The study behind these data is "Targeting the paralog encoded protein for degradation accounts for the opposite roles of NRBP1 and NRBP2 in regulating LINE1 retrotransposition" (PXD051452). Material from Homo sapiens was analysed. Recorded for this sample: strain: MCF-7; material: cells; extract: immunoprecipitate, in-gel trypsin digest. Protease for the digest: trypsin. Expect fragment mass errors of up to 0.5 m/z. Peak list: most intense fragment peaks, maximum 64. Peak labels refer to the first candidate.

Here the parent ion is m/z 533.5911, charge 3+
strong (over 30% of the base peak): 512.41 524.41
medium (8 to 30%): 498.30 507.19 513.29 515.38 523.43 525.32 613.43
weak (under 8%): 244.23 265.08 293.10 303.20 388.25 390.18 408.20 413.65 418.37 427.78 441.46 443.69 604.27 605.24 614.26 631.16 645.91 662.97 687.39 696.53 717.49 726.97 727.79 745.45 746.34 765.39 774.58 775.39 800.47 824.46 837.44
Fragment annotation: [(745.45, "y6"), (498.30, "y8^2+"), (604.27, "b4"), (717.49, "b5"), (427.78, "b6^2+"), (662.97, "b10^2+"), (726.97, "b11^2+"), (837.44, "b6-17"), (613.43, "b9^2+ or y5-18"), (605.24, "b4 iso1")]
First choice: [Acetyl]-RM[Oxidation]EELHNQEVQK [medium]